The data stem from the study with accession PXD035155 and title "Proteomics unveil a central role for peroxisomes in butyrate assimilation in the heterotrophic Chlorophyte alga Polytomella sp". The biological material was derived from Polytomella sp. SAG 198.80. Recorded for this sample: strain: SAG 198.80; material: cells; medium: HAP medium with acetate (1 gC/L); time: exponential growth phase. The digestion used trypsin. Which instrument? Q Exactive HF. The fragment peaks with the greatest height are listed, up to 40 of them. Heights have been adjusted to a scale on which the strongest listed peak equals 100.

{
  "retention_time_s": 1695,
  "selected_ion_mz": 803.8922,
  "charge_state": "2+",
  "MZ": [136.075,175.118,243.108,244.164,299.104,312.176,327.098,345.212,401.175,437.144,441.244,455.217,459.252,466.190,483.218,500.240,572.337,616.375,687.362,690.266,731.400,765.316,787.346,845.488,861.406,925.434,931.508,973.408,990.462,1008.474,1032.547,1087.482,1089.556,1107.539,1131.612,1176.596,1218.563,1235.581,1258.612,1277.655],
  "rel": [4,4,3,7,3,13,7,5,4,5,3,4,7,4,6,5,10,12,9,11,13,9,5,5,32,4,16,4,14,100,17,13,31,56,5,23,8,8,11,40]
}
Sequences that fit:
1. VSANQVFC[Propionamide]DINTPK 90%
Mods: propionamide on C8; Chemical formula: C69H111N19O23S; Theoretical neutral mass: 1605.7821 Da; Precursor mass error: -7.6 ppm; Intensity explained: 51%; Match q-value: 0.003; Protein: UDP-glucose 6-dehydrogenase (PPAR00522_LOCUS13861, A0A7S0YIZ8)
Peak annotations: int NQ at 243.108, y2 at 244.164, y3 at 345.212, int SANQ at 401.175, int FC[Propionamide]D at 437.144, y4-H2O at 441.244, y4 at 459.252, b5-NH3 at 483.218, b5 at 500.240, y5 at 572.337, y6 at 687.362, y7 at 861.406, y8-H2O at 990.462, y8 at 1008.474, y9 at 1107.539, y10-NH3 at 1218.563